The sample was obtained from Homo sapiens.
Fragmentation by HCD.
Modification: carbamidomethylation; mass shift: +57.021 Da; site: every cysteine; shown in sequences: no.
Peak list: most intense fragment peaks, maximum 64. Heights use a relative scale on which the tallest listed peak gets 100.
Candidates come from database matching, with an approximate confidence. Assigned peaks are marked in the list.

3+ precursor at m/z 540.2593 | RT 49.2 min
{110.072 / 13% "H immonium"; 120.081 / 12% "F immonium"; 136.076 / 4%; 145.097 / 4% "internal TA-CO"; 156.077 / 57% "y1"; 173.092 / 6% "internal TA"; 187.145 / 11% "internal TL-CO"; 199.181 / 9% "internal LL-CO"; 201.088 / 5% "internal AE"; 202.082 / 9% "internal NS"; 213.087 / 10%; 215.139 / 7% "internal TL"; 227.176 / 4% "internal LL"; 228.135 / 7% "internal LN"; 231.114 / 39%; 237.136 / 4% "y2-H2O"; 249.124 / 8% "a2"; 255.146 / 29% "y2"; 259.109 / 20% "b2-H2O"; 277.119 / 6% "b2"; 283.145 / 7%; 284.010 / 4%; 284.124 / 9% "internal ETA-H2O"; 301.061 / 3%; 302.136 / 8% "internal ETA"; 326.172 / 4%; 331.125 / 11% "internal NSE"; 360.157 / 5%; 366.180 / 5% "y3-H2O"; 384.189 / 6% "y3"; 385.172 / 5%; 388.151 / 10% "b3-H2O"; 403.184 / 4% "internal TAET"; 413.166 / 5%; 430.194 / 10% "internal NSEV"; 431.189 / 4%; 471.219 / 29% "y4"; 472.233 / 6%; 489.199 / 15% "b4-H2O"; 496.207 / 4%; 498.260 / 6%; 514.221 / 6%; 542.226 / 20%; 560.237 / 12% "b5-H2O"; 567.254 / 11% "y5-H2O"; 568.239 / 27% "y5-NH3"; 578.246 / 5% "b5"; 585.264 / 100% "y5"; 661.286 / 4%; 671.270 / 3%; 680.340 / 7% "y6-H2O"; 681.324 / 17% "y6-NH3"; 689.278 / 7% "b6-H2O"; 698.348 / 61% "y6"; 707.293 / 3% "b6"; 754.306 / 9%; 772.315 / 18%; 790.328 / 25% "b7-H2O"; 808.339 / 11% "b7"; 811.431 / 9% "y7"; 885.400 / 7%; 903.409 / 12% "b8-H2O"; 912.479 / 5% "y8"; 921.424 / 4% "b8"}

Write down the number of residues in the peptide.
It has 14 residues.

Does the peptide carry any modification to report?
No modification to report.

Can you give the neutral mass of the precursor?
That works out to 1617.756 Da: (m/z − 1.00728) × 3.

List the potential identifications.
EFETAETLLNSEVH
Match probability: 99%
Not ruled out: none in contention